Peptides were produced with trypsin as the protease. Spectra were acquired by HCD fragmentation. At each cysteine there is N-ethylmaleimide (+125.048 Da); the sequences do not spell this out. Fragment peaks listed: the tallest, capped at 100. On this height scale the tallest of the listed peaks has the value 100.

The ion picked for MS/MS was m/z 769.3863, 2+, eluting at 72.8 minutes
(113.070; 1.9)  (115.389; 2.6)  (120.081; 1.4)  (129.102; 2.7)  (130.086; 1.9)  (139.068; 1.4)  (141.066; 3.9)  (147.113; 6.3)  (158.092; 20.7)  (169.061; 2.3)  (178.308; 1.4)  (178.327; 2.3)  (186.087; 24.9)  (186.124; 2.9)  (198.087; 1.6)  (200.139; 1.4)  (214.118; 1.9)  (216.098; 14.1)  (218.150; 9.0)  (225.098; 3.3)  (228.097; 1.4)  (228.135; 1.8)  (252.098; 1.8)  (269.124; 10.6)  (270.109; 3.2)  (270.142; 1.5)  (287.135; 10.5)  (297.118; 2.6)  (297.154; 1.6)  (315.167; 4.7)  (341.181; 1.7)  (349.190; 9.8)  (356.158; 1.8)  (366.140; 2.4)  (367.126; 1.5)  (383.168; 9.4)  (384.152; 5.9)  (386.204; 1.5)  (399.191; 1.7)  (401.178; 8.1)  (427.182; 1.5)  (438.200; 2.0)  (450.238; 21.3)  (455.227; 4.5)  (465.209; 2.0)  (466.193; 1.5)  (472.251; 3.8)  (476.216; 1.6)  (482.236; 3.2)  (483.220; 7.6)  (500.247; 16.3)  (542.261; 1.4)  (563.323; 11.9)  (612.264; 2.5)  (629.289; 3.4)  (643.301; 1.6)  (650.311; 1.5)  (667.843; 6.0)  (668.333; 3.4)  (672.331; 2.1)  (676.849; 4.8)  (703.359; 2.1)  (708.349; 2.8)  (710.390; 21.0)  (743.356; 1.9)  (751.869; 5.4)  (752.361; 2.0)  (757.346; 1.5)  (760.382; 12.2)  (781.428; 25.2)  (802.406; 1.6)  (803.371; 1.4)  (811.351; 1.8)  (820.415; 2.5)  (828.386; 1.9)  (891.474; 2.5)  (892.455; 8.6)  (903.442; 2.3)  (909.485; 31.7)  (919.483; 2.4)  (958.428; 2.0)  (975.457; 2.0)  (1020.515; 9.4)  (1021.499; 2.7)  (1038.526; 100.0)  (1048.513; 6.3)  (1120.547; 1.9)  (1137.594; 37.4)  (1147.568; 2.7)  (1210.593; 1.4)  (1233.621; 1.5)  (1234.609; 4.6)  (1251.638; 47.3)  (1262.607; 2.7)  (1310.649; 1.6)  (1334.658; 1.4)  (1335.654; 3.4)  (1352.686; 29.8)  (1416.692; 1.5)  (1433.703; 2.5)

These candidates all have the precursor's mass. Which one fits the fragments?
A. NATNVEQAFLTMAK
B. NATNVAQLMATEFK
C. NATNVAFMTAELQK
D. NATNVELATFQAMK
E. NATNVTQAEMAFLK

It is A, NATNVEQAFLTMAK.

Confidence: high, 99%
Annotation: immonium F at 120.081; y(1)-H2O at 129.102; y(1)-NH3 at 130.086; y(1) at 147.113; a(2) at 158.092; b(2)-NH3 at 169.061; b(2) at 186.087; internal NV-CO at 186.124; internal TN-H2O at 198.087; y(2)-H2O at 200.139; internal NV at 214.118; internal TN at 216.098; y(2) at 218.150; b(3)-H2O at 269.124; b(3)-NH3 at 270.109; b(3) at 287.135; internal TNV-H2O at 297.154; internal TNV at 315.167; y(3) at 349.190; b(4)-H2O at 383.168; b(4)-NH3 at 384.152; internal ATNV at 386.204; b(4) at 401.178; y(4) at 450.238; a(5) at 472.251; internal EQAF at 476.216; b(5)-H2O at 482.236; b(5)-NH3 at 483.220; b(5) at 500.247; y(5) at 563.323; b(6)-NH3 at 612.264; b(6) at 629.289; y(12)-H2O^2+ at 667.843; y(12)-NH3^2+ at 668.333; y(12)^2+ at 676.849; y(13)-H2O^2+ at 703.359; y(6) at 710.390; b(7) at 757.346; precursor-H2O^2+ at 760.382; y(7) at 781.428; b(8)-NH3 at 811.351; b(8) at 828.386; y(8)-H2O at 891.474; y(8)-NH3 at 892.455; y(8) at 909.485; b(9)-NH3 at 958.428; b(9) at 975.457; y(9)-H2O at 1020.515; y(9)-NH3 at 1021.499; y(9) at 1038.526; y(10) at 1137.594; y(11)-H2O at 1233.621; y(11)-NH3 at 1234.609; y(11) at 1251.638; y(12)-NH3 at 1335.654; y(12) at 1352.686